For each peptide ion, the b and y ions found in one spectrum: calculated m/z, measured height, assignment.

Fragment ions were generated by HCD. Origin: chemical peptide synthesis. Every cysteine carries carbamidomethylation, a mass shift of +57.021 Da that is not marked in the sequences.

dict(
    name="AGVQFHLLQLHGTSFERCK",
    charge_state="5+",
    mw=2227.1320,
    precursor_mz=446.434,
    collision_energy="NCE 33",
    mass=np.array([129.066, 147.113, 228.134, 276.134, 307.143, 370.181, 374.510, 412.205, 413.697, 463.245, 492.586, 492.732, 530.280, 561.261, 575.967, 592.287, 617.803, 624.989, 681.833, 738.375, 739.356, 794.917, 826.388, 863.446, 927.435, 984.457, 1121.516, 1234.600]),
    I=np.array([2300, 800, 1500, 500, 700, 200, 2200, 300, 1000, 1700, 300, 3799, 600, 6499, 4099, 2400, 2600, 600, 1400, 3899, 3101, 3401, 3401, 2300, 2600, 10000, 2100, 700]),
    assignment=["b2", "y1", "b3", "y6^3", "y2", "y5^2", "y9^3", "y10^3", "y6^2", "y3", "y12^3", "y8^2", "y13^3", "y9^2", "y14^3", "y4", "y10^2", "y15^3", "y11^2", "y12^2", "y5", "y13^2", "y6", "y14^2", "y7", "y8", "y9", "y10"]
)

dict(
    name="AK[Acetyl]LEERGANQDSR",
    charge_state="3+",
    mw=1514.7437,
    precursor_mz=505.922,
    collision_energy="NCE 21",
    mass=np.array([242.150, 262.151, 355.234, 377.178, 449.243, 452.223, 516.745, 570.294, 581.266, 619.279, 627.807, 637.808, 722.861]),
    I=np.array([2800, 1000, 600, 100, 300, 200, 700, 100, 2800, 300, 700, 10000, 300]),
    assignment=["b2", "y2", "b3", "y3", "b8^2", "y8^2", "y9^2", "b10^2", "y10^2", "y5", "b11^2", "y11^2", "y12^2"]
)

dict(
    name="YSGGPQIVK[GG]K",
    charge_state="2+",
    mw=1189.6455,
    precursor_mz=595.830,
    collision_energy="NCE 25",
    mass=np.array([147.113, 251.103, 308.124, 365.146, 389.251, 413.761, 442.272, 470.782, 488.319, 514.298, 590.257, 601.403, 703.341, 729.462, 802.409, 826.515, 883.536, 940.557, 1027.589, 1044.547]),
    I=np.array([3401, 3999, 400, 2000, 4700, 6001, 2300, 10000, 6201, 7202, 900, 3201, 1899, 800, 1300, 6099, 3201, 9199, 3999, 3000]),
    assignment=["y1", "b2", "b3", "b4", "y2", "y6^2", "y7^2", "y8^2", "y3", "y9^2", "b6", "y4", "b7", "y5", "b8", "y6", "y7", "y8", "y9", "b9"]
)

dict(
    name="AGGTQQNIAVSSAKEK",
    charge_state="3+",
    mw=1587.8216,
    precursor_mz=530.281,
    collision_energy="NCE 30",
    mass=np.array([129.066, 147.113, 186.087, 276.155, 287.135, 325.179, 374.714, 404.250, 410.232, 415.194, 523.796, 562.320, 587.825, 649.352, 651.854, 657.295, 730.889, 748.420, 759.400, 770.379, 819.457, 841.416, 932.541]),
    I=np.array([1801, 1801, 1400, 600, 800, 800, 700, 600, 600, 400, 500, 2500, 1600, 10000, 1801, 2700, 1700, 5801, 2100, 700, 5898, 1300, 600]),
    assignment=["b2", "y1", "b3", "y2", "b4", "y6^2", "y7^2", "y3", "y8^2", "b5", "y10^2", "y5", "y11^2", "y6", "y12^2", "b7", "y14^2", "y7", "y15^2", "b8", "y8", "b9", "y9"]
)

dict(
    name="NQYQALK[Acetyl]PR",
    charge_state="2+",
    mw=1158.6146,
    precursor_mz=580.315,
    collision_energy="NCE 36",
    mass=np.array([175.119, 243.109, 272.172, 406.172, 442.277, 555.361, 605.268, 626.398, 754.457, 917.520]),
    I=np.array([1400, 4600, 3999, 1200, 2800, 3501, 100, 7002, 6899, 10000]),
    assignment=["y1", "b2", "y2", "b3", "y3", "y4", "b5", "y5", "y6", "y7"]
)

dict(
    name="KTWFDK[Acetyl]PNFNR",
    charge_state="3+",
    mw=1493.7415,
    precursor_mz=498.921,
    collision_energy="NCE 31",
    mass=np.array([175.119, 230.150, 289.162, 324.167, 409.219, 416.229, 436.230, 550.273, 563.298, 647.326, 678.325, 817.432, 848.430]),
    I=np.array([700, 100, 500, 2500, 300, 400, 2600, 2900, 800, 10000, 1500, 300, 1600]),
    assignment=["y1", "b2", "y2", "y5^2", "y6^2", "b3", "y3", "y4", "b4", "y5", "b5", "y6", "b6"]
)

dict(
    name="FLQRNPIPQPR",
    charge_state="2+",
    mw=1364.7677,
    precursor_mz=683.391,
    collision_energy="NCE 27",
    mass=np.array([175.119, 261.160, 272.172, 489.286, 497.283, 545.319, 547.809, 553.315, 659.362, 707.420, 821.463, 869.499, 1094.611]),
    I=np.array([2100, 1500, 2400, 800, 5601, 2800, 800, 1500, 4299, 10000, 4500, 7300, 4299]),
    assignment=["y1", "b2", "y2", "y8^2", "y4", "b4", "b9^2", "y9^2", "b5", "y6", "y7", "b7", "b9"]
)

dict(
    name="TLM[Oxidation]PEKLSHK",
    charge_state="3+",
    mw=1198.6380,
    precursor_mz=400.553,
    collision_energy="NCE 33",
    mass=np.array([147.113, 215.139, 284.172, 362.174, 371.204, 419.743, 484.288, 493.260, 549.802, 612.383, 741.425, 838.478]),
    I=np.array([5698, 2600, 3101, 300, 5601, 8599, 4600, 4099, 800, 4299, 2900, 10000]),
    assignment=["y1", "b2", "y2", "b3", "y3", "y7^2", "y4", "y8^2", "y9^2", "y5", "y6", "y7"]
)

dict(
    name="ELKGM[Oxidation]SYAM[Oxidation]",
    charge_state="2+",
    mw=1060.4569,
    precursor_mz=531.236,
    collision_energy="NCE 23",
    mass=np.array([166.053, 237.090, 243.134, 371.229, 400.154, 410.172, 413.194, 448.713, 466.714, 487.186, 575.286, 634.221, 662.318, 691.243, 819.338, 825.381, 896.418]),
    I=np.array([10000, 6802, 600, 200, 1100, 200, 200, 400, 200, 1300, 800, 100, 400, 700, 1600, 1500, 3101]),
    assignment=["y1", "y2", "b2", "b3", "y3", "y7^2", "b7^2", "b8^2", "y8^2", "y4", "b5", "y5", "b6", "y6", "y7", "b7", "b8"]
)

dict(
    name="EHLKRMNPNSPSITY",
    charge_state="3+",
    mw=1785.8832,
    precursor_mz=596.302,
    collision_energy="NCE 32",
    mass=np.array([182.081, 267.109, 283.129, 380.193, 560.788, 580.298, 604.304, 652.830, 696.346, 752.888, 760.898, 795.429, 803.412, 909.472, 1120.568, 1207.600]),
    I=np.array([10000, 3225, 7744, 1613, 968, 323, 3225, 645, 7744, 3225, 323, 645, 1290, 1613, 645, 645]),
    assignment=["y1", "b2", "y2", "b3", "b9^2", "y5", "b10^2", "b11^2", "b12^2", "b13^2", "y13^2", "b6", "b14^2", "b7", "b9", "b10"]
)

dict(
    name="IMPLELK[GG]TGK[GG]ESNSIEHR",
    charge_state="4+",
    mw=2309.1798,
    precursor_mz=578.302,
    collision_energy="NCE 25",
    mass=np.array([175.119, 245.132, 312.178, 441.220, 554.305, 576.299, 584.311, 607.300, 619.313, 635.810, 641.337, 657.008, 686.334, 689.359, 697.395, 733.039, 755.379, 807.403, 842.411, 863.945, 928.466, 971.454, 985.008]),
    I=np.array([100, 1000, 200, 400, 200, 200, 100, 100, 300, 300, 200, 300, 700, 10000, 100, 500, 100, 300, 200, 400, 800, 200, 200]),
    assignment=["y1", "b2", "y2", "y3", "y4", "y13^3", "b5", "y9^2", "y14^3", "y10^2", "y5", "y15^3", "y11^2", "y16^3", "b6", "y17^3", "y6", "y12^2", "y7", "y13^2", "y14^2", "y8", "y15^2"]
)